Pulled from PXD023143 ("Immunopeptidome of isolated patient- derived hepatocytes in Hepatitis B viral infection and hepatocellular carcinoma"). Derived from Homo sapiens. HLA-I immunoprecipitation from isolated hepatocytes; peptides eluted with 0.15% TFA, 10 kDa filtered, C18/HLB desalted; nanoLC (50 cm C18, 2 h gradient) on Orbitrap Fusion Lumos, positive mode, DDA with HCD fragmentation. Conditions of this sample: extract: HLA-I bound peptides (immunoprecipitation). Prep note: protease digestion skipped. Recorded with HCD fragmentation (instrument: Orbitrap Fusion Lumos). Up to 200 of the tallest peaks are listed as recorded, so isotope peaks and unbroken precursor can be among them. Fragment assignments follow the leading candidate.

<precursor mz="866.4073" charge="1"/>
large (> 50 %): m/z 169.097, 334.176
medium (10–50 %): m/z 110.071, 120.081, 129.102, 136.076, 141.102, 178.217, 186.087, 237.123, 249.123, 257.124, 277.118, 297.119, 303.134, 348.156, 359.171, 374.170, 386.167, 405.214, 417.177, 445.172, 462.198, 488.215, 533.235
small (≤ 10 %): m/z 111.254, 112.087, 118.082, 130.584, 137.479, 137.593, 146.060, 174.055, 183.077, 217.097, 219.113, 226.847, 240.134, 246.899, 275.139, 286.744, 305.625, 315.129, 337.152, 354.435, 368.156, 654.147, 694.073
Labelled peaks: 237.12 y2, 334.18 y3, 405.21 y4, 277.12 b2, 348.16 b3, 462.20 b4, 533.24 b5, 219.11 y2-H2O, 445.17 b4-NH3, 249.12 a2, 240.13 internal-APA, 257.12 internal-ANA, 297.12 internal-EAN-H2O, 315.13 internal-EAN, 386.17 internal-EANA, 120.08 Imm-F
Hits:
#1 FEANAPAF, very high, 99%
Formula: C41H55N9O12 | Theoretical neutral mass: 865.3970 Da | Matched intensity: 49% | Bond coverage: 5 of 7 | Protein: Synaptojanin-1 (SYNJ1, O43426) | Location: 275-282 | Residues whose order the peaks leave open: F1-E2, A7-F8